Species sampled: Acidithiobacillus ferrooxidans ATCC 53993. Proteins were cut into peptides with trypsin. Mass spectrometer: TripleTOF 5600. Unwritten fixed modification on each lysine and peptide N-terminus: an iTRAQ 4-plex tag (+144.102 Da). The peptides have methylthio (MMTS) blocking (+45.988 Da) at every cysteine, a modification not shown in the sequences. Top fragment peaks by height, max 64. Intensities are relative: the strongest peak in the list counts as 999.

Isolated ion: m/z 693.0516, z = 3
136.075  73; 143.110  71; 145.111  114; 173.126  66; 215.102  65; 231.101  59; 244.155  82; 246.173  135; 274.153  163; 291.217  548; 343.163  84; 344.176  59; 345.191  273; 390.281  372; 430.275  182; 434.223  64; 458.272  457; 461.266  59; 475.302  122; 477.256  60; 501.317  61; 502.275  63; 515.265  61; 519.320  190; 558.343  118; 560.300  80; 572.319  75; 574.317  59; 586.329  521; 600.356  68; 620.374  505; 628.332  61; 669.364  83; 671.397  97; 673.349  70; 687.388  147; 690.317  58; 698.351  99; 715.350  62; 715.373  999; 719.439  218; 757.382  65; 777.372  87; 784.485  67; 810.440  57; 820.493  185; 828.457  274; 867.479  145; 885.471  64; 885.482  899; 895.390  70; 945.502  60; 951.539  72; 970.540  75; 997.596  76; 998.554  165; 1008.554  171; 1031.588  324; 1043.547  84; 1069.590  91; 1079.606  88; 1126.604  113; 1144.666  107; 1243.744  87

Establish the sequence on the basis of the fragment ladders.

From precursor m/z 693.0516 and charge 3+, the neutral mass comes to 2076.133 Da.

With water plus a proton (19.018) as the starting point, the y ladder from the C-terminus reads:
y1 291.217: +272.199 = K(+144.10)
y2 390.281: +99.064 = V
y3 519.320: +129.039 = E
y4 620.374: +101.054 = T
y5 719.439: +99.065 = V
y6 820.493: +101.054 = T
y7 951.539: +131.046 = M
y8 1008.554: +57.015 = G
y9 1079.606: +71.052 = A
From the final y ion to the whole peptide (MH+): 997.53 = a stretch that the mass alone does not identify

Stepping through the b ions from the N-terminus, beginning from a proton (1.007):
b1 274.153: +273.146 = E with the terminal +144.10
b2 345.191: +71.038 = A
b3 458.272: +113.081 = L/I
b4 586.329: +128.057 = Q
b5 715.373: +129.044 = E
b6 828.457: +113.084 = L/I
b7 885.482: +57.025 = G
b8 998.554: +113.072 = L/I
b9 1069.590: +71.036 = A
b10 1126.604: +57.014 = G

The peptide comes out as EALQELGLAGMTVTEVK, calculated mass 2076.138 Da. The steps do not tell L from I, so the letters chosen there are not shown by the ladders.

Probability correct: 99%
Marked peaks:
| m/z | ion |
|---|---|
| 715.373 | b5 |
| 885.482 | b7 |
| 291.217 | y1 |
| 586.329 | b4 |
| 620.374 | y4 |
| 458.272 | b3 |
| 390.281 | y2 |
| 828.457 | b6 |
| 345.191 | b2 |
| 719.439 | y5 |
| 519.320 | y3 |
| 820.493 | y6 |
| 430.275 | a3 |
| 1008.554 | y8 |
| 998.554 | b8 |
| 274.153 | b1 |
| 687.388 | p-NH3+++ |
| 867.479 | b7-H2O |
| 145.111 | whole tag |
| 1126.604 | b10 |
| 698.351 | b5-NH3 |
| 1069.590 | b9 |
| 1079.606 | y9 |
| 951.539 | y7 |
| 501.317 | y3-H2O |
| 810.440 | y14++ |